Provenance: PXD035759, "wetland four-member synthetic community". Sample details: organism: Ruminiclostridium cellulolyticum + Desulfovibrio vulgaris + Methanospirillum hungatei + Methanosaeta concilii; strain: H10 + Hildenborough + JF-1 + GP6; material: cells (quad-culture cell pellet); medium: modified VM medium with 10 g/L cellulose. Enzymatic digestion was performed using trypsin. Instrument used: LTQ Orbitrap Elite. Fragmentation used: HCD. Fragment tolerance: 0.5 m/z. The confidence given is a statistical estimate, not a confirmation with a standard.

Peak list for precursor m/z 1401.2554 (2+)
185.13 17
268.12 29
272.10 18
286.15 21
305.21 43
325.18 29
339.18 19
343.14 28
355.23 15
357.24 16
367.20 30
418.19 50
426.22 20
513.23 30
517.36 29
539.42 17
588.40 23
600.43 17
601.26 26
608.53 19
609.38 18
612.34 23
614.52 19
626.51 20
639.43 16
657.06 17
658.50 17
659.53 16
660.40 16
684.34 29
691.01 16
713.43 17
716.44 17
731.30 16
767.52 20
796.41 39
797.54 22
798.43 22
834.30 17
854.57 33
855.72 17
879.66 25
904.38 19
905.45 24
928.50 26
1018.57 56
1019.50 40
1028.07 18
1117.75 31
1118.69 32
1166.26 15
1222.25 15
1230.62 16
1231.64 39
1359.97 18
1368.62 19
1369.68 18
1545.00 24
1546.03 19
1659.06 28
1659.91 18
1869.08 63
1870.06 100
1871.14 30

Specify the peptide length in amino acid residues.
28 residues in total.

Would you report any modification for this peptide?
No, there is none to report.

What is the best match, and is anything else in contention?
{"IATVATSSTTPINWQLVNSTGAAVLTGK": "99%"}

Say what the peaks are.
| m/z | ion |
|---|---|
| 185.13 | b2 |
| 268.12 | b3-H2O |
| 286.15 | b3 |
| 305.21 | y3 |
| 357.24 | a4 |
| 367.20 | b4-H2O |
| 418.19 | y4 |
| 517.36 | y5 |
| 539.42 | b6-H2O |
| 588.40 | y6 |
| 626.51 | b7-H2O |
| 713.43 | b8-H2O |
| 716.44 | y8 |
| 731.30 | b8 |
| 904.38 | y10 |
| 905.45 | a10 |
| 1018.57 | y11 |
| 1019.50 | y11 isotope |
| 1117.75 | y12 |
| 1230.62 | y13 |
| 1545.00 | y15 |
| 1546.03 | y15 isotope |
| 1659.06 | y16 |
| 1659.91 | y16 isotope |
| 1869.08 | y18 |

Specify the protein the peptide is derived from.
Glucanase (Ccel_0732, B8I7V4, Ruminiclostridium cellulolyticum), residues 230 to 257.

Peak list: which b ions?
b2, b3 and b8.